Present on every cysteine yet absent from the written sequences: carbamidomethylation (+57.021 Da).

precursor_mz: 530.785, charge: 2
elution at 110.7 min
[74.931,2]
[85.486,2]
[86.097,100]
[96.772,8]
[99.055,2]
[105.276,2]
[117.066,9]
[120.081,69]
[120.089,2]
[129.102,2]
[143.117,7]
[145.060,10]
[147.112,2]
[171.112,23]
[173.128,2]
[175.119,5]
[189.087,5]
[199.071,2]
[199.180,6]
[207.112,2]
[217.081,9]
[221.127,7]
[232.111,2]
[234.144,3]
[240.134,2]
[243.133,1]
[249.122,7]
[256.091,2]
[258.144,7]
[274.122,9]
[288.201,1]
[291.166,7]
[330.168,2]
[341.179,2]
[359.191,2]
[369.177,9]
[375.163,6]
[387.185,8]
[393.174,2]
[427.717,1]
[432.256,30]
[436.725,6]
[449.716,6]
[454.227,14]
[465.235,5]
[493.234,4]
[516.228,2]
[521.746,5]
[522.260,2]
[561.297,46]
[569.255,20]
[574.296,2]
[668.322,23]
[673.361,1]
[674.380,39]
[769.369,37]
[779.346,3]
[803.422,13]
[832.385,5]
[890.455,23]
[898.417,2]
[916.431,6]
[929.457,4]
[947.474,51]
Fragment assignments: L/I immonium (86.10) | int. GS-CO (117.07) | a2 (143.12) | int. GS (145.06) | b2 (171.11) | y1 (175.12) | int. SE-CO (189.09) | int. SE-H2O (199.07) | int. SE (217.08) | b3-H2O (240.13) | int. EL (243.13) | b3 (258.14) | y2 (288.20) | a4 (359.19) | b4-H2O (369.18) | b4 (387.19) | y4 (432.26) | y8-H2O 2+ (436.73) | y9-H2O 2+ (465.24) | y5 (561.30) | b7-H2O (668.32) | y6 (674.38) | y7 (803.42) | y8 (890.46) | y9-H2O (929.46) | y9 (947.47)
Interpretation: IGSELEGSIR [very high, 99%]
Modifications: none; Formula: C44H77N13O17; Explained intensity: 63%; Neutral mass: 1059.555 Da; Order taken from the database: G7-S8

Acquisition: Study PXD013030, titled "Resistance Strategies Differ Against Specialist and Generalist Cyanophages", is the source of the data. Digest: trypsin. Data were collected with HCD fragmentation on Q Exactive.